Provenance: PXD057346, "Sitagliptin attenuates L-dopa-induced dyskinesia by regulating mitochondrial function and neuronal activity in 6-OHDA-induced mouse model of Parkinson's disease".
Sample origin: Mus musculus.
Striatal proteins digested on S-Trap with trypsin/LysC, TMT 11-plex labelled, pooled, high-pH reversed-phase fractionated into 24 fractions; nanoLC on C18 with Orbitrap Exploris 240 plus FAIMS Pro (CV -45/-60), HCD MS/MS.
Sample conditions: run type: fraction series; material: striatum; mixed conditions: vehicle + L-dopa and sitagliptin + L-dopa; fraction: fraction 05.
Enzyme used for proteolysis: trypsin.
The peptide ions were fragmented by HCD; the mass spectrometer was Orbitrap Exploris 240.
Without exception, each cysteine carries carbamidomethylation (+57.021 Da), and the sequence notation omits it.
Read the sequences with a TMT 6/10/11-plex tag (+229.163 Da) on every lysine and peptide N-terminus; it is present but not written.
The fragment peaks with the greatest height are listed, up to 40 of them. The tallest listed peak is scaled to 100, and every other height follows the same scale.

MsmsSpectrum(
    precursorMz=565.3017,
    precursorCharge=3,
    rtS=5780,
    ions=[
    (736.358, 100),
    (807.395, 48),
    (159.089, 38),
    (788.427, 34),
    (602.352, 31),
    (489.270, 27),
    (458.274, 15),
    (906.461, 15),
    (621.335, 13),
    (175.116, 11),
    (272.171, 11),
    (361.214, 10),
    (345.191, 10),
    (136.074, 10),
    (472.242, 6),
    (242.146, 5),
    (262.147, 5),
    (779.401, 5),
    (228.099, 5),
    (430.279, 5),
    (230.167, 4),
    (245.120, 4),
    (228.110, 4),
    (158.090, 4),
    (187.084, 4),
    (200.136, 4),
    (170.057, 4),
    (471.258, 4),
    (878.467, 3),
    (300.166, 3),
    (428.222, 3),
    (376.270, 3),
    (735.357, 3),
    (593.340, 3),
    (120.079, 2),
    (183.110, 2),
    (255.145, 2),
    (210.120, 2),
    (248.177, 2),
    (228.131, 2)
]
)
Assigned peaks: 175.116 (y1), 262.147 (y2), 361.214 (y3), 489.270 (y4), 602.352 (y5), 788.427 (y6), 345.191 (b1), 458.274 (b2), 621.335 (b3), 736.358 (b4), 807.395 (b5), 906.461 (b6), 158.090 (y1-NH3), 245.120 (y2-NH3), 471.258 (y4-H2O), 472.242 (y4-NH3), 430.279 (a2), 593.340 (a3), 779.401 (a5), 878.467 (a6), 200.136 (QV-CO internal), 228.131 (QV internal), 242.146 (IQ internal), 272.171 (WI-CO internal), 300.166 (WI internal), 428.222 (WIQ internal), 136.074 (imm. Y), 159.089 (imm. W), 230.167 (tag ion)
Likeliest peptide: DLYDAVWIQVSR, probability 99%
Monoisotopic mass: 1692.9038 Da | Precursor mass error: -12.1 ppm | Share of listed intensity explained: 93% | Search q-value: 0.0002